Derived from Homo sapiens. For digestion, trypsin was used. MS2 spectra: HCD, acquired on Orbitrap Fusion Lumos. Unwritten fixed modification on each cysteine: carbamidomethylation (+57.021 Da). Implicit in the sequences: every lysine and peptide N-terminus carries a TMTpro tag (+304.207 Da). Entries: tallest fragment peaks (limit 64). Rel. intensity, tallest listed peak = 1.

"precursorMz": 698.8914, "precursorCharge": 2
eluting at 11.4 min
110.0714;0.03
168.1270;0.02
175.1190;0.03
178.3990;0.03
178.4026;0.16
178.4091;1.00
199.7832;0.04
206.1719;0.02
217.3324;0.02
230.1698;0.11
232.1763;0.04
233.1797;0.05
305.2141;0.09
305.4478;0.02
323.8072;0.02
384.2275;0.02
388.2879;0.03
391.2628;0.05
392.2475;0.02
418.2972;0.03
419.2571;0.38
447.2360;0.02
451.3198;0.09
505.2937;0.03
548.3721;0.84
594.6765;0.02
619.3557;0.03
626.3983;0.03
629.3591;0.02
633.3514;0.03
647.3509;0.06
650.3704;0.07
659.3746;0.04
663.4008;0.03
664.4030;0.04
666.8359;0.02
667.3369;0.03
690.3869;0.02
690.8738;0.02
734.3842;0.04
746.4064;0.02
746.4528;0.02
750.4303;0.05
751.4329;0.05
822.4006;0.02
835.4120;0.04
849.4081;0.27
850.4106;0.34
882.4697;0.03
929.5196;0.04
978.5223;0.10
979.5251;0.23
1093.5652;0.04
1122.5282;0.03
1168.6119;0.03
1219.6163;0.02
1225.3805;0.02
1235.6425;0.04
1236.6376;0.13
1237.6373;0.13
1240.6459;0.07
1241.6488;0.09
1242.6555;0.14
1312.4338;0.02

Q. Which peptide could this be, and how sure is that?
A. NPMSDPK
Conf.: 0.98

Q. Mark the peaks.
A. 305.2141 [intact tag] | 391.2628 [a1] | 419.2571 [b1] | 451.3198 [y1] | 548.3721 [y2] | 619.3557 [a3] | 647.3509 [b3] | 663.4008 [y3] | 734.3842 [b4] | 750.4303 [y4] | 849.4081 [b5] | 978.5223 [y6]

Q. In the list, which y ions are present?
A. y1, y2, y3, y4 and y6.